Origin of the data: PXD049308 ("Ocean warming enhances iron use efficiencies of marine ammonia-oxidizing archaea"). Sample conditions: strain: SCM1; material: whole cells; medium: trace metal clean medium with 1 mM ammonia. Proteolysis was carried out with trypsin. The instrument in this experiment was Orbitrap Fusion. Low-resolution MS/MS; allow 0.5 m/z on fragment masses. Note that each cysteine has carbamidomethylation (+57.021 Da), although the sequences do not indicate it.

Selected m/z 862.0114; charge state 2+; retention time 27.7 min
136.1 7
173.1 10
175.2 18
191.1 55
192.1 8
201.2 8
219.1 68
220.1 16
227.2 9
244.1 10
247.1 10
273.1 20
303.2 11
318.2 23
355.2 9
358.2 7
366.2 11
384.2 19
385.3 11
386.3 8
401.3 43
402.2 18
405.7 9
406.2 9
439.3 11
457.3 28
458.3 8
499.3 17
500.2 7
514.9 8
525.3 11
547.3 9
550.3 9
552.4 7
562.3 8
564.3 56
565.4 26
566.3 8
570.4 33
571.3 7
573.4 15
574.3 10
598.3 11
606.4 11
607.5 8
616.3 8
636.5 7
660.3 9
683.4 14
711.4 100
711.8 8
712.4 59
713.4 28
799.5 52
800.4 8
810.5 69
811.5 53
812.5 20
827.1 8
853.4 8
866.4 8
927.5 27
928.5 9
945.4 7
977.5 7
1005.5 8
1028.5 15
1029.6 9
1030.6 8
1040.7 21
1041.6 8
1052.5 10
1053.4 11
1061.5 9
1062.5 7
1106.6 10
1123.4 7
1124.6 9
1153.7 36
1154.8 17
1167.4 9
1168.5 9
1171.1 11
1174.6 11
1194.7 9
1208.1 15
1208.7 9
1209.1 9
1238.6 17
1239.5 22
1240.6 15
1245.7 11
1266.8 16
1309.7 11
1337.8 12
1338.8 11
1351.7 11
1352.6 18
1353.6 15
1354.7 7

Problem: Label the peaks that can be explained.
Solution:
y1	175.2
y5	573.4
y7	799.5
y8	927.5
y9	1040.7
y10	1153.7
y11	1266.8
y12	1337.8
b3	273.1
b4	386.3
b5	457.3
b6	570.4
b7	683.4
b5-H2O	439.3
b6-H2O	552.4
a4	358.2
b5 isotope	458.3
b6 isotope	571.3
y7 isotope	800.4
y8 isotope	928.5
y9 isotope	1041.6
y10 isotope	1154.8
y12 isotope	1338.8

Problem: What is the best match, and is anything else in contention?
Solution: SGQIAIILKPESPTIR (prob. 98%)

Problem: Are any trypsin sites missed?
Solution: No, none.

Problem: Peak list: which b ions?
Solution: b3, b4, b5, b6 and b7.